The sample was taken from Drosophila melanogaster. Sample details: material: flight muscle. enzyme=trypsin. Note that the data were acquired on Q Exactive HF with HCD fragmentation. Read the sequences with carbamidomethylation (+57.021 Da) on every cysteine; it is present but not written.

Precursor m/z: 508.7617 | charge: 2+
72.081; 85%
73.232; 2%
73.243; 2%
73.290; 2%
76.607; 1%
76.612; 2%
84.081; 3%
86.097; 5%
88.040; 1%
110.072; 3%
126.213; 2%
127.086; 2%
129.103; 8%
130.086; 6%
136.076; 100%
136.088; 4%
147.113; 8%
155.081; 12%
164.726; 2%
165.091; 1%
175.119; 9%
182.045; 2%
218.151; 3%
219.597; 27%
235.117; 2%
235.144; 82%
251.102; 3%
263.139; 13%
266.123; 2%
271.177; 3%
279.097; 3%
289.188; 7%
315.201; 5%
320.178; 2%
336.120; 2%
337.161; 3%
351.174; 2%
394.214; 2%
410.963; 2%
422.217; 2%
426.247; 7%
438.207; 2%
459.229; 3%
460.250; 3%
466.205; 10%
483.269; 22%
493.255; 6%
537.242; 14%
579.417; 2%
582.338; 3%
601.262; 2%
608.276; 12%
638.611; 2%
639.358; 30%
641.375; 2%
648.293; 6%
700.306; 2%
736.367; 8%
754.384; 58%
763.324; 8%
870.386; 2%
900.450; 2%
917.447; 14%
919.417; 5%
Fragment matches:
ion	m/z
immonium V	72.081
immonium K-NH3	84.081
immonium D	88.040
immonium H	110.072
y1-H2O	129.103
y1-NH3	130.086
immonium Y	136.076
y1	147.113
y2	218.151
a2	235.144
internal YD-CO	251.102
b2	263.139
internal GHA	266.123
y3-H2O	271.177
internal YD	279.097
y3	289.188
y7 2+	320.178
internal YDG	336.120
internal GHAA	337.161
y4	426.247
y9 2+	459.229
y5	483.269
y6	582.338
y7	639.358
y8-H2O	736.367
y8	754.384
y9	917.447
Best match: VYDGVGHAAK
Est. probability: 99%
Mods: none
Calculated monoisotopic mass: 1015.5087 Da
Cleavages seen: 9 of 9
Neutral mass: 1015.509 Da
Residues whose order the peaks leave open: none